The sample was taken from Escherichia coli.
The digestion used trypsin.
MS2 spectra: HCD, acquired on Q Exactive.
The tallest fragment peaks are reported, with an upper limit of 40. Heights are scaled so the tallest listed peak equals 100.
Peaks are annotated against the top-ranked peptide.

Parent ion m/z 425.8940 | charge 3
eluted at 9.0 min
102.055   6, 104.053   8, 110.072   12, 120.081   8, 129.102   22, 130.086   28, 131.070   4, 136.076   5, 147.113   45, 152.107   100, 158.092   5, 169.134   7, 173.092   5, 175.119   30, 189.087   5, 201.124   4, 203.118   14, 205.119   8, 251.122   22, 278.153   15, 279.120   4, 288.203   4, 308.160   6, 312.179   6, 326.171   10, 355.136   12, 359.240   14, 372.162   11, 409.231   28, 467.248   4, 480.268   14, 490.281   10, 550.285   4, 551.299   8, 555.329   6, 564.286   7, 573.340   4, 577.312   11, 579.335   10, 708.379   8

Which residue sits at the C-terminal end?
That is arginine (R).

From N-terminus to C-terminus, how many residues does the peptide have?
Number of residues: 10.

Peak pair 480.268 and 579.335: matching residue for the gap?
The separation is 99.067, consistent with valine (V) at residue mass 99.068.

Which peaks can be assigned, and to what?
a1 at 102.055, imm. H at 110.072, y1-NH3 at 158.092, y1 at 175.119, y3²⁺ at 205.119, y2 at 312.179, y3 at 409.231, y4 at 480.268, b4-H2O at 550.285, y5 at 579.335, y6 at 708.379

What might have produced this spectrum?
EEIK[Crotonyl]EVAPHR
Confidence: secure

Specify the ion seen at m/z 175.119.
The identity of the m/z 175.119 peak is y1: the last residue (R), charge 1+.

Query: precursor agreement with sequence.
-1.4 ppm, based on a calculated m/z of 425.8946.

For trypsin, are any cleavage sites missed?
No missed sites.